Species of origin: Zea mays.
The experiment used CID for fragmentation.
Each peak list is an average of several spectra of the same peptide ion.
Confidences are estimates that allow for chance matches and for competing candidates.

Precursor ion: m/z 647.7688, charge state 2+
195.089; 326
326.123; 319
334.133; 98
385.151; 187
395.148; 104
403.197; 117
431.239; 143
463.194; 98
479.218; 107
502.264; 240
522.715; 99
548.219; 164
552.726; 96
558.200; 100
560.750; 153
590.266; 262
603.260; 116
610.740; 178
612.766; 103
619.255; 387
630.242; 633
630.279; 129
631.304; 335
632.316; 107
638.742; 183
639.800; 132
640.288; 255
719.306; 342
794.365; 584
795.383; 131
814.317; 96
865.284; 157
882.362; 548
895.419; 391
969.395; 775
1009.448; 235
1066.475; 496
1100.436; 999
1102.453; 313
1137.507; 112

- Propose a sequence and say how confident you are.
  GHMSYEC[+57.0215]PSAR
Est. probability: 99%

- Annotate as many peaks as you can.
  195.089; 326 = b2
326.123; 319 = b3
334.133; 98 = unknown
385.151; 187 = unknown
395.148; 104 = b4-H2O
403.197; 117 = unknown
431.239; 143 = unknown
463.194; 98 = unknown
479.218; 107 = unknown
502.264; 240 = unknown
522.715; 99 = unknown
548.219; 164 = unknown
552.726; 96 = unknown
558.200; 100 = b5-H2O
560.750; 153 = unknown
590.266; 262 = y5
603.260; 116 = unknown
610.740; 178 = y10-NH3++
612.766; 103 = unknown
619.255; 387 = y10++
630.242; 633 = unknown
630.279; 129 = unknown
631.304; 335 = unknown
632.316; 107 = unknown
638.742; 183 = precursor-H2O++
639.800; 132 = unknown
640.288; 255 = unknown
719.306; 342 = y6
794.365; 584 = unknown
795.383; 131 = unknown
814.317; 96 = unknown
865.284; 157 = b7
882.362; 548 = y7
895.419; 391 = unknown
969.395; 775 = y8
1009.448; 235 = unknown
1066.475; 496 = unknown
1100.436; 999 = y9
1102.453; 313 = unknown
1137.507; 112 = unknown

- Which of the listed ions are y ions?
  y5, y6, y7, y8, y9 and y10.

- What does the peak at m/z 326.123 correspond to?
  The peak at m/z 326.123 belongs to b3, i.e. the first 3 residues (GHM), charge 1+.

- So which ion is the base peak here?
  Ion: y9. m/z: 1100.436. Corresponds to the last 9 residues (MSYECPSAR), charge 1+.